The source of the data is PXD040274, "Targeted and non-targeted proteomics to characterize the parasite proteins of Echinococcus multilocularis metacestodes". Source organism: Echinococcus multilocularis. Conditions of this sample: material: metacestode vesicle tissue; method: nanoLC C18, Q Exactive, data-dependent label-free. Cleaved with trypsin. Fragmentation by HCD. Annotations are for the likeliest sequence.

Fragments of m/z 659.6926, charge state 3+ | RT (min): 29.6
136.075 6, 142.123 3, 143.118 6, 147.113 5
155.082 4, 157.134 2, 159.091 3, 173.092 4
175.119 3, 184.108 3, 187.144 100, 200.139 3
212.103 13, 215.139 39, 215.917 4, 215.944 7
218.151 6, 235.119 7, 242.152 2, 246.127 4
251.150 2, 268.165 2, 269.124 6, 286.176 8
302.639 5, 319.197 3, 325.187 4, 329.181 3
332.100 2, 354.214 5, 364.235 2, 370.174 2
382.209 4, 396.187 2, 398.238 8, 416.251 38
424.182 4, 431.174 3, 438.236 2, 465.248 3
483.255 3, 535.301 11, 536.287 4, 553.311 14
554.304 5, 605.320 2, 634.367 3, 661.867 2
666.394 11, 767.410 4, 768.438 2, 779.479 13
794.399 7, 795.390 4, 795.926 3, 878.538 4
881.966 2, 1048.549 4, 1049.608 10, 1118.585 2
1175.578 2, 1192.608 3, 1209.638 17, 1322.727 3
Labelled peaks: 147.113: y1, 218.151: y2, 319.197: y3, 416.251: y4, 553.311: y5, 666.394: y6, 779.479: y7, 878.538: y8, 1049.608: y10, 1209.638: y11, 605.320: y11++, 1322.727: y12, 661.867: y12++, 767.410: y14++, 795.926: y15++, 881.966: y17++, 215.139: b2, 286.176: b3, 200.139: y2-H2O, 398.238: y4-H2O, 535.301: y5-H2O, 536.287: y5-NH3, 325.187: y6-NH3++, 1192.608: y11-NH3, 268.165: b3-H2O, 187.144: a2, 155.082: int(GP), 173.092: int(AT), 184.108: int(PN-CO), 212.103: int(PN), 235.119: int(HP), 251.150: int(IH), 269.124: int(GPN), 332.100: int(C(+57.02)GN), 364.235: int(IIH), 370.174: int(TGPN), 382.209: int(GPNI), 431.174: int(C(+57.02)GNV)
Proposed peptide: TLATGPNIC(+57.02)GNVIIHPTAK
Confidence in the match: secure, 99%
PTMs: carbamidomethylation on C9
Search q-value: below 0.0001
Protein match: mannose-1-phosphate guanylyltransferase (EmuJ_001172900, A0A068XTX0)
Position in protein: 246-264
Organism: Echinococcus multilocularis
Neutral mass: 1976.056 Da